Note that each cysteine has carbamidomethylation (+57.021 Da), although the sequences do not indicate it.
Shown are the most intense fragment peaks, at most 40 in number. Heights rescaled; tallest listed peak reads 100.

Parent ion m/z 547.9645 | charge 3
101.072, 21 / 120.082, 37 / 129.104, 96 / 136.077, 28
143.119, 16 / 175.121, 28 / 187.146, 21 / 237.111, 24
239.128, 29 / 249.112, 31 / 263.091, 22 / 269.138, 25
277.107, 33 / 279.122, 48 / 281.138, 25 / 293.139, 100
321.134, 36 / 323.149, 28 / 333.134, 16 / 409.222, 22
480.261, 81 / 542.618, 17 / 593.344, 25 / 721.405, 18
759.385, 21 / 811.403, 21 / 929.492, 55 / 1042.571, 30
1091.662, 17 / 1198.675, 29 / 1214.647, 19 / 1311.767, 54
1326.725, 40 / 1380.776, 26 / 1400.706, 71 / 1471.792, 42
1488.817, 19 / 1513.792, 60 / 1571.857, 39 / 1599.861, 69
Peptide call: KLGEWVGLCK[Crotonyl]IDR (confidence 80%)
Precursor neutral mass: 1640.872 Da
Explained peaks: 175.12 is y1, 759.39 is y5, 929.49 is y7, 1214.65 is y9, 1400.71 is y11, 1513.79 is y12

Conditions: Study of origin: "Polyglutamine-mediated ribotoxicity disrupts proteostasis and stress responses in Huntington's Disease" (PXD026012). Species listed for the study: Homo sapiens and Mus musculus. Conditions of this sample: method: HCD, Orbitrap MS/MS peak list (MaxQuant). Digestion: trypsin. Fragment peaks have been charge-reduced to 1+ wherever their charge could be determined.